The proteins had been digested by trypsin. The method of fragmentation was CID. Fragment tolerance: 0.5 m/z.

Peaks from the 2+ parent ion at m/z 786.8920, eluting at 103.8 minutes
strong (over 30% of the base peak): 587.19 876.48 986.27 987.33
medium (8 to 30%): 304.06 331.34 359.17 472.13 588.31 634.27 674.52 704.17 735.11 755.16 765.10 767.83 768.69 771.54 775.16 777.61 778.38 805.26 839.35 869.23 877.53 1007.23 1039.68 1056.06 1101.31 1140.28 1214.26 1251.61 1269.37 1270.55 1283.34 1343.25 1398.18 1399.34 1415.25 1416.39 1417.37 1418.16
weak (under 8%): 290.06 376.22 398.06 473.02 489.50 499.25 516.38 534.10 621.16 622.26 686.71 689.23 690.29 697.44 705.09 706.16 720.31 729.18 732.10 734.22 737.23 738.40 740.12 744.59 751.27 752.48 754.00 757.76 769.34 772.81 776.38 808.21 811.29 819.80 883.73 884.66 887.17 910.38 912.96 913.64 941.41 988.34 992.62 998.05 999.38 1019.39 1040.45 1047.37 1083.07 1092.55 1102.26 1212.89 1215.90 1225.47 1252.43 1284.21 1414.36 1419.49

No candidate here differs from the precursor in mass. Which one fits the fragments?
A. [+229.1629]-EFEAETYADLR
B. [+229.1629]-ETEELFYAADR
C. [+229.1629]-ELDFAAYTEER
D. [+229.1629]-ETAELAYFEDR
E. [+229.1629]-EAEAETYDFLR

Candidate C, [+229.1629]-ELDFAAYTEER.

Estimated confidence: 99%
Fragment annotation: 304.06 -> y2, 359.17 -> b1, 472.13 -> b2, 473.02 -> b2 iso1, 534.10 -> y4, 587.19 -> b3, 588.31 -> b3 iso1, 706.16 -> a4, 734.22 -> b4, 751.27 -> y6-17, 777.61 -> prec-18(2+), 805.26 -> b5, 839.35 -> y7, 876.48 -> b6, 877.53 -> b6 iso1, 986.27 -> y8, 987.33 -> y8 iso1, 1101.31 -> y9, 1102.26 -> y9 iso1, 1140.28 -> b8, 1214.26 -> y10, 1269.37 -> b9, 1270.55 -> b9 iso1